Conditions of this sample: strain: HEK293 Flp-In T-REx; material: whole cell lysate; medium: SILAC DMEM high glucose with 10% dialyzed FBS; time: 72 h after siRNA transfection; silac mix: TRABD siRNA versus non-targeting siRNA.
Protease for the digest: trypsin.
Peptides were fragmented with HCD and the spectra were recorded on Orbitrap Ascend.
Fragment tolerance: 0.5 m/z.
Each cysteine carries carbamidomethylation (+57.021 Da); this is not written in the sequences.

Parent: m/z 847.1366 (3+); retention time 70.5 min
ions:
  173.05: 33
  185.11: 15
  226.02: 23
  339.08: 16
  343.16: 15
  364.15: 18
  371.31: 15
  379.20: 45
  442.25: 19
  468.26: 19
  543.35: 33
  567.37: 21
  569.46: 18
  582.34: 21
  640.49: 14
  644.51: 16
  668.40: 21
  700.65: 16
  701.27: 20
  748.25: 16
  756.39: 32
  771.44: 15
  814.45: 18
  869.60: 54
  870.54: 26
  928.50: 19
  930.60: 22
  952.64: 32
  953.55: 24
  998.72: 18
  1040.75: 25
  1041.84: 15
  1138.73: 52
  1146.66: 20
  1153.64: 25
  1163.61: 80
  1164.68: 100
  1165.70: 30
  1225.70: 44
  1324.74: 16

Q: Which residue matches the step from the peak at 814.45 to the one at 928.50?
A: A residue mass of 114.04, that of asparagine (N), matches the observed gap of 114.05.

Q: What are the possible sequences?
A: QITIIDSPSFIVSPLNSSSALALR(+10)
Estimated confidence: very strong

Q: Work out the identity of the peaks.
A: [(185.11, "y1 +R(+10)"), (640.49, "y6"), (364.15, "y7²⁺ +S"), (814.45, "y8 +S"), (928.50, "y9 +N"), (1138.73, "y11 +PL"), (1225.70, "y12 +S"), (1324.74, "y13 +V"), (343.16, "b3 +QIT"), (569.46, "b5 +II"), (771.44, "b7 +DS"), (701.27, "b13²⁺")]

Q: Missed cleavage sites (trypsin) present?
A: No missed cleavages.

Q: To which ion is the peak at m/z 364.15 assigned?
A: m/z 364.15 is assigned as y7²⁺, that is, the last 7 residues (SSALALR), charge 2+.

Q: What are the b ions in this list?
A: b3, b5, b7 and b13.